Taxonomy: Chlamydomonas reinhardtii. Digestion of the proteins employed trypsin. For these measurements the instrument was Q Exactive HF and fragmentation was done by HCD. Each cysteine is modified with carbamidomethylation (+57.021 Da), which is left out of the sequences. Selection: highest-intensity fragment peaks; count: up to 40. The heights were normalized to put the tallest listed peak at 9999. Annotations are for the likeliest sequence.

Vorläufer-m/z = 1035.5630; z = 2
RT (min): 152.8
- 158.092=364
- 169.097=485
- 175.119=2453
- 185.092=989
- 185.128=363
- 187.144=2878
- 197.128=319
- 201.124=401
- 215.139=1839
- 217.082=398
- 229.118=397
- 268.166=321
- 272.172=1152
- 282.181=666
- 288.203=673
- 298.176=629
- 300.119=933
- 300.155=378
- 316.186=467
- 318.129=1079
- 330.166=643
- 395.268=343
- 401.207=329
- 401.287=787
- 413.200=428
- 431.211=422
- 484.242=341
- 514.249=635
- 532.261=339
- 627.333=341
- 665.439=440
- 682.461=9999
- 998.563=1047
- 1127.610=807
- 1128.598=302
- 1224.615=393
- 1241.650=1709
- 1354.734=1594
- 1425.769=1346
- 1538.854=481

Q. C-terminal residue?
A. Arginine (R).

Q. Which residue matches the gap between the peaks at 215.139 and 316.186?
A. Gap: 101.047 | Match: threonine (T) | Residue mass: 101.048

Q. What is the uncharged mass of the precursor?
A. The value is 2069.111 Da, the product of (m/z − 1.00728) and 2.

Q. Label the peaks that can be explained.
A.
175.119	y1 +R
288.203	y2 +L
401.287	y3 +L
682.461	y6 +PAL
998.563	y9 +SND
1127.610	y10 +E
1241.650	y11 +N
1354.734	y12 +L
1425.769	y13 +A
1538.854	y14 +L
215.139	b2 +TL
316.186	b3 +T
532.261	b5 +TD
158.092	y1-NH3
665.439	y6-NH3
1224.615	y11-NH3
197.128	b2-H2O
298.176	b3-H2O
514.249	b5-H2O
627.333	b6-H2O
187.144	a2
169.097	internal PA
185.128	internal LA
201.124	internal DL-CO
217.082	internal TD
229.118	internal DL
282.181	internal PAL
300.119	internal TTD-H2O
300.155	internal DLA
318.129	internal TTD
330.166	internal TDL
395.268	internal PALL
431.211	internal LTTD

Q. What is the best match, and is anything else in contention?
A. TLTTDLALNESNDPALLLR (probable)